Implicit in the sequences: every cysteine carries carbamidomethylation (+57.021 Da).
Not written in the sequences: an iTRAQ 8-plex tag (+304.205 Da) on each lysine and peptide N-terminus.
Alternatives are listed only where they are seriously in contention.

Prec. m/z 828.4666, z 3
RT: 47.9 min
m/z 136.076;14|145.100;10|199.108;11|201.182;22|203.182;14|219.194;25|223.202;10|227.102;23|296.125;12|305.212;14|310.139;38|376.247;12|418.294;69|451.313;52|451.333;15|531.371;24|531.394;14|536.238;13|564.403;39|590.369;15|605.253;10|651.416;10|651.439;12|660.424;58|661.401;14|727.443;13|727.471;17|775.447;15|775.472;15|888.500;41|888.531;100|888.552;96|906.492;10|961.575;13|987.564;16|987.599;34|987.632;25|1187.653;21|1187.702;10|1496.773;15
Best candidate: IIELDVPPDPESFYLK - 0.98
Elemental formula: C103[13C]14H183N23[15N]2O33
Theoretical neutral mass: 2482.3821 Da
Intensity explained: 55%
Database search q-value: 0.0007
Protein match: protein-tyrosine-phosphatase (PTPRC, A0ABI7W5B3)
Organism: Felis catus
Measured neutral mass: 2482.378 Da
Residues whose order the peaks leave open: L4-D5, P7-D9, P10-E11, S12-F13
Labelled peaks:
| m/z | ion |
|---|---|
| 136.076 | immonium Y |
| 199.108 | internal-PE-CO |
| 227.102 | internal-PE |
| 305.212 | whole tag |
| 310.139 | internal-PPD |
| 418.294 | b1 |
| 451.313 | y1 |
| 531.371 | b2 |
| 564.403 | y2 |
| 660.424 | b3 |
| 727.471 | y3 |
| 888.531 | b5 |
| 961.575 | y5 |
| 987.599 | b6 |
| 1187.653 | y7 |
| 1496.773 | y10 |

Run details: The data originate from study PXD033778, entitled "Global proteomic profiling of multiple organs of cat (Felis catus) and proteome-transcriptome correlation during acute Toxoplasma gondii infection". The sample analysed here came from Felis catus. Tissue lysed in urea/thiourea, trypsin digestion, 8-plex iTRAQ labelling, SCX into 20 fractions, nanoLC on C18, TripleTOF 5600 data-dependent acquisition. Protein cleavage by trypsin. The instrument used was TripleTOF 5600.